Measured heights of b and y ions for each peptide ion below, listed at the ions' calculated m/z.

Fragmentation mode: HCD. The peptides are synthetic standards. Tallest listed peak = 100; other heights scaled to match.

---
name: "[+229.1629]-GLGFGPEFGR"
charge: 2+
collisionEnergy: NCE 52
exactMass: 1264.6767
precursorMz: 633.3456
mz: [175.119, 232.140, 287.192, 379.209, 400.276, 457.297, 490.253, 508.251, 604.366, 605.304, 661.387, 866.416, 887.482]
abundance: [92, 24, 100, 39, 39, 89, 1, 2, 34, 3, 49, 2, 2]
label: ["y1", "y2", "b1", "y3", "b2", "b3", "y9++", "y4", "b4", "y5", "b5", "y8", "b7"]

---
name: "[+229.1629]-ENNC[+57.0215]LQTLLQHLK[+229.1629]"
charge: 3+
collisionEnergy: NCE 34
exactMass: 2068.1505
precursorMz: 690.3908
mz: [313.713, 376.276, 434.284, 473.256, 489.360, 490.826, 541.350, 587.299, 626.419, 747.329, 754.477, 790.906, 847.448, 860.413, 867.561, 980.645, 988.472, 1081.693, 1089.520, 1202.604, 1315.688, 1443.746]
abundance: [48, 100, 16, 4, 92, 4, 4, 12, 96, 56, 40, 16, 8, 56, 36, 8, 32, 12, 36, 24, 20, 20]
label: ["y3++", "y1", "y5++", "b2", "y2", "y6++", "y7++", "b3", "y3", "b4", "y4", "b11++", "b12++", "b5", "y5", "y6", "b6", "y7", "b7", "b8", "b9", "b10"]

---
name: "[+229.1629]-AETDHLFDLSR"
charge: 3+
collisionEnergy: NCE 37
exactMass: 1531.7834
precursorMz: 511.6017
mz: [175.119, 262.151, 301.207, 375.235, 392.195, 430.250, 444.240, 448.737, 490.262, 531.298, 579.785, 637.330, 646.325, 750.414, 783.383, 887.473]
abundance: [11, 3, 3, 28, 36, 7, 3, 3, 14, 5, 5, 53, 100, 26, 11, 2]
label: ["y1", "y2", "b1", "y3", "b5++", "b2", "y7++", "b6++", "y4", "b3", "b8++", "y5", "b4", "y6", "b5", "y7"]

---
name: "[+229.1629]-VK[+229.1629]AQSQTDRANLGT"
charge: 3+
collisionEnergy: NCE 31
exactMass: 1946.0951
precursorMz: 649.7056
mz: [443.300, 550.845, 631.352, 658.882, 809.939]
abundance: [50, 25, 50, 100, 25]
label: ["b4++", "b6++", "y6", "b8++", "y13++"]

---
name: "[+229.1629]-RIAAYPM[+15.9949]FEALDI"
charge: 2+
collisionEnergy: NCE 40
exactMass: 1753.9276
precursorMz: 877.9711
mz: [132.102, 247.129, 386.271, 451.276, 499.355, 524.794, 570.393, 598.328, 641.430, 662.850, 698.368, 804.493, 1048.581]
abundance: [10, 37, 24, 100, 6, 89, 18, 29, 44, 50, 10, 84, 8]
label: ["y1", "y2", "b1", "b6++", "b2", "b7++", "b3", "b8++", "b4", "b9++", "b10++", "b5", "b7"]

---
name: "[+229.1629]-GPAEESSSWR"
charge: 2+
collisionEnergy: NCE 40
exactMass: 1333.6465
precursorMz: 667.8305
mz: [175.119, 287.192, 361.198, 448.230, 535.262, 800.399, 887.431, 974.463]
abundance: [100, 4, 16, 8, 41, 36, 15, 14]
label: ["y1", "b1", "y2", "y3", "y4", "b6", "b7", "b8"]

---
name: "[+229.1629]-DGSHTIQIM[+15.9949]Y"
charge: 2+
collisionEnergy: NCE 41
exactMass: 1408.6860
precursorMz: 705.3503
mz: [182.081, 329.117, 345.197, 364.182, 402.219, 420.724, 442.201, 484.754, 489.251, 541.296, 626.310, 683.343, 727.357, 840.441, 968.500]
abundance: [6, 14, 9, 100, 8, 13, 2, 25, 58, 1, 57, 28, 41, 17, 11]
label: ["y1", "y2", "b1", "b5++", "b2", "b6++", "y3", "b7++", "b3", "b8++", "b4", "y5", "b5", "b6", "b7"]

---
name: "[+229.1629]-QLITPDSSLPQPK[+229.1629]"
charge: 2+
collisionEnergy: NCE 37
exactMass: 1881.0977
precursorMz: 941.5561
mz: [358.229, 376.276, 471.313, 473.328, 584.397, 601.387, 685.445, 698.440, 811.524, 897.524, 898.556, 984.556, 985.588, 1071.588, 1100.615, 1184.672, 1197.668, 1298.715, 1409.784, 1411.799, 1524.883]
abundance: [48, 8, 51, 100, 43, 3, 37, 55, 5, 11, 4, 5, 9, 11, 1, 9, 11, 5, 3, 2, 1]
label: ["b1", "y1", "b2", "y2", "b3", "y3", "b4", "y4", "y5", "b6", "y6", "b7", "y7", "b8", "y8", "b9", "y9", "y10", "b11", "y11", "y12"]

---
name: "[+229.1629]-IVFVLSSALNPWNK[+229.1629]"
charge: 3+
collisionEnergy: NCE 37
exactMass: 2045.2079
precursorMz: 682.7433
mz: [343.254, 376.276, 387.229, 442.323, 490.319, 589.391, 676.398, 688.460, 773.451, 801.544, 887.494, 888.576, 975.608, 1046.645, 1159.729, 1273.772]
abundance: [10, 25, 26, 11, 57, 31, 31, 100, 81, 30, 16, 10, 5, 7, 4, 3]
label: ["b1", "y1", "y4++", "b2", "y2", "b3", "y3", "b4", "y4", "b5", "y5", "b6", "b7", "b8", "b9", "b10"]

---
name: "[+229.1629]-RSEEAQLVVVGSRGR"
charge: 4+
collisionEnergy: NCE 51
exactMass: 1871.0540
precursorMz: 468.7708
mz: [159.096, 175.119, 193.639, 194.624, 232.140, 237.155, 238.140, 266.651, 301.677, 316.185, 365.720, 366.198, 386.271, 401.716, 415.254, 465.746, 471.796, 473.303, 475.274, 522.288, 532.295, 571.344, 602.346, 631.363, 730.432, 731.389, 802.426, 829.500, 930.484, 1043.568]
abundance: [1, 33, 16, 2, 23, 7, 2, 6, 31, 15, 18, 69, 6, 43, 13, 100, 3, 2, 19, 11, 10, 10, 4, 7, 5, 13, 12, 1, 15, 1]
label: ["y4+++", "y1", "b1++", "y3++", "y2", "b2++", "y4++", "y5++", "b3++", "y6++", "y7++", "b4++", "b1", "b5++", "y8++", "b6++", "y9++", "b2", "y4", "b7++", "y5", "y11++", "b3", "y6", "y7", "b4", "b5", "y8", "b6", "b7"]

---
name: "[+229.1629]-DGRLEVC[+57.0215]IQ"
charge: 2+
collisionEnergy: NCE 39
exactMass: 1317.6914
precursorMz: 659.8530
mz: [147.076, 260.160, 336.206, 345.197, 400.727, 402.219, 420.191, 450.261, 530.276, 558.320, 586.818, 671.404, 800.446, 899.515, 974.509, 1059.545]
abundance: [79, 15, 9, 68, 100, 6, 3, 24, 91, 7, 11, 4, 27, 6, 41, 6]
label: ["y1", "y2", "b4++", "b1", "b5++", "b2", "y3", "b6++", "b7++", "b3", "b8++", "b4", "b5", "b6", "y8", "b7"]

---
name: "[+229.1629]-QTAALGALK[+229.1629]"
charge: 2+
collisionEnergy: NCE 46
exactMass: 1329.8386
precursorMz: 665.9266
mz: [358.229, 376.276, 459.276, 489.360, 530.314, 560.397, 601.351, 617.418, 714.435, 730.502, 771.456, 801.540, 842.493, 872.577, 973.624]
abundance: [100, 68, 75, 30, 96, 15, 77, 34, 21, 14, 35, 8, 11, 6, 4]
label: ["b1", "y1", "b2", "y2", "b3", "y3", "b4", "y4", "b5", "y5", "b6", "y6", "b7", "y7", "y8"]

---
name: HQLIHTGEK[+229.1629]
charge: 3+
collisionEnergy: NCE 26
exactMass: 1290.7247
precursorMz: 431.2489
mz: [266.125, 315.180, 332.197, 365.703, 376.276, 379.209, 400.727, 492.293, 505.318, 513.811, 562.340, 577.840, 629.352, 663.387]
abundance: [22, 56, 12, 39, 43, 23, 30, 55, 45, 19, 100, 28, 17, 79]
label: ["b2", "b5++", "y4++", "b6++", "y1", "b3", "y5++", "b4", "y2", "y7++", "y3", "y8++", "b5", "y4"]

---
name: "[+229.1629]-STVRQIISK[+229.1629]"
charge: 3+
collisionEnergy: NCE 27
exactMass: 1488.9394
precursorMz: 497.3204
mz: [288.700, 337.213, 376.276, 401.243, 418.250, 457.785, 463.308, 487.321, 514.327, 517.318, 557.843, 576.392, 689.476, 817.534]
abundance: [7, 92, 37, 22, 16, 13, 100, 31, 15, 22, 13, 61, 19, 21]
label: ["y3++", "b4++", "y1", "b5++", "b2", "b6++", "y2", "y6++", "b7++", "b3", "b8++", "y3", "y4", "y5"]